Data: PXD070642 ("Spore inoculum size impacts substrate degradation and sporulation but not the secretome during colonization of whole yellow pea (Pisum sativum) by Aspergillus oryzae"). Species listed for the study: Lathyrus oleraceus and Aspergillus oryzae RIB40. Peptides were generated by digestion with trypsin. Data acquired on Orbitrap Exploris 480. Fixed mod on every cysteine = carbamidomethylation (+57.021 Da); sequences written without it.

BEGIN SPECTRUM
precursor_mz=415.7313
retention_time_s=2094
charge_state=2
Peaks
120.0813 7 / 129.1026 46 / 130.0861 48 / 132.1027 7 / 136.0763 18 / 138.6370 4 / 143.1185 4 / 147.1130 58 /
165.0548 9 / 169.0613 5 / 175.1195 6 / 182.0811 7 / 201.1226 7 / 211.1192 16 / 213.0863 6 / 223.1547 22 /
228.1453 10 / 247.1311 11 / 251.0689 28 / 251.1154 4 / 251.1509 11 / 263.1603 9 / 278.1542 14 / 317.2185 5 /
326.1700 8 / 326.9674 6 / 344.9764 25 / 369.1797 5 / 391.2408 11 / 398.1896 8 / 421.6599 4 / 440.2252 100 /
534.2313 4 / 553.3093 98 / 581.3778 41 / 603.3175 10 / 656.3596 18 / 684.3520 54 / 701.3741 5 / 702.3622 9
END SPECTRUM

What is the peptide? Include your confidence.
ARPDIMK
ID confidence: 0.90

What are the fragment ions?
y1-H2O (129.1026), y1-NH3 (130.0861), y1 (147.1130), b2-NH3 (211.1192), internal-PD (213.0863), b2 (228.1453), y2 (278.1542), internal-PDI (326.1700), y3 (391.2408), b4 (440.2252), b5 (553.3093), y5 (603.3175), a6 (656.3596), b6 (684.3520)

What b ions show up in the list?
b2, b4, b5 and b6.